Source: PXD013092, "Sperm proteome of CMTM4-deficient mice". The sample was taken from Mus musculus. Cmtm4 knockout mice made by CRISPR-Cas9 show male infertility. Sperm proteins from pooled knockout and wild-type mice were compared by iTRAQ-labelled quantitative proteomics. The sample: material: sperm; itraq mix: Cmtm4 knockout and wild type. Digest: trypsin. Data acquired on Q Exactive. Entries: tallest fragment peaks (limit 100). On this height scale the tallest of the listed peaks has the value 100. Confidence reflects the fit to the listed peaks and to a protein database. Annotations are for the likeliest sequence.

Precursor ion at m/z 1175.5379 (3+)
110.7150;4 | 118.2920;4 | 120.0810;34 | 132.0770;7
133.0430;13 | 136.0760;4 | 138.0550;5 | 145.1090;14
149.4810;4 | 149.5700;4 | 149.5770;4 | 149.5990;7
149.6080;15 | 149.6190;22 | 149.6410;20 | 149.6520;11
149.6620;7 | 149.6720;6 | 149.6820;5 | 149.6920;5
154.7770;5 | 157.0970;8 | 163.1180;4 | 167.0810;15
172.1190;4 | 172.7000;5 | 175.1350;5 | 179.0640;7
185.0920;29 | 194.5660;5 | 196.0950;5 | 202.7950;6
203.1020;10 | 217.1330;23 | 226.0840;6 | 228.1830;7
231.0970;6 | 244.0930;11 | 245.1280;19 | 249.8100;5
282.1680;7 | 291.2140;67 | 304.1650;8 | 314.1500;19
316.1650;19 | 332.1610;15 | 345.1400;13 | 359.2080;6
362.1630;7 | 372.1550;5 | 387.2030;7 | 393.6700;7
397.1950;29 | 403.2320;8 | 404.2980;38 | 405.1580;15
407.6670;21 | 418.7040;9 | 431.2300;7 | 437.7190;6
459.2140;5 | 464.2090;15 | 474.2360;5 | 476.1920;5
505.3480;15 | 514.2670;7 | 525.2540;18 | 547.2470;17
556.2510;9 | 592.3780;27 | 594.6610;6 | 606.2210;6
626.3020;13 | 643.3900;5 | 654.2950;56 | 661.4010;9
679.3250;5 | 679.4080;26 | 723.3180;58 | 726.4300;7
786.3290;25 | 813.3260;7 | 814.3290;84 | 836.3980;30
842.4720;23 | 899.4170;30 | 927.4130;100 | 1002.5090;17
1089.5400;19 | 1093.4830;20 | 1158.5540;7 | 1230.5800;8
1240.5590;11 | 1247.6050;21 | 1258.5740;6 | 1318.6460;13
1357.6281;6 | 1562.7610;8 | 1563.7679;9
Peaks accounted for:
* 291.2140 = y1
* 404.2980 = y2
* 505.3480 = y3
* 592.3780 = y4
* 679.4080 = y5
* 842.4720 = y6
* 1002.5090 = y7
* 1089.5400 = y8
* 1247.6050 = y10
* 1318.6460 = y11
* 1562.7610 = y13
* 282.1680 = b1
* 397.1950 = b2
* 525.2540 = b3
* 654.2950 = b4
* 814.3290 = b5
* 407.6670 = b5 2+
* 927.4130 = b6
* 464.2090 = b6 2+
* 556.2510 = b8 2+
* 1258.5740 = b9
* 1357.6281 = b10
* 679.3250 = b10 2+
* 661.4010 = y5-H2O
* 1158.5540 = y9-H2O
* 1230.5800 = y10-NH3
* 1093.4830 = b8-H2O
* 547.2470 = b8-H2O 2+
* 1240.5590 = b9-H2O
* 626.3020 = a4
* 786.3290 = a5
* 899.4170 = a6
* 157.0970 = internal PS-CO
* 167.0810 = internal PS-H2O
* 185.0920 = internal PS
* 203.1020 = internal TT
* 217.1330 = internal PF-CO
* 231.0970 = internal TE
* 244.0930 = internal DQ
* 245.1280 = internal PF
* 314.1500 = internal PSF-H2O
* 316.1650 = internal PFA
* 332.1610 = internal PSF
* 345.1400 = internal TEN
* 387.2030 = internal PFAA
* 405.1580 = internal C(+57.02)PF
* 431.2300 = internal PSFV
* 474.2360 = internal PFAAS
* 120.0810 = F immonium
* 133.0430 = C(cam) immonium
* 136.0760 = Y immonium
* 145.1090 = intact tag
* 1563.7679 = y13 isotope
Hits:
1. (+144.10)-HDQEC(+57.02)LPSFVTTENC(+57.02)PFAASSC(+57.02)YSSTLK(+144.10) (prob. 99%)
Monoisotopic mass: 3523.5938 Da
Mass error: -0.5 ppm
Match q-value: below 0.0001
Order taken from the database: P7-S8, T11-C15, P16-F17, A19-S20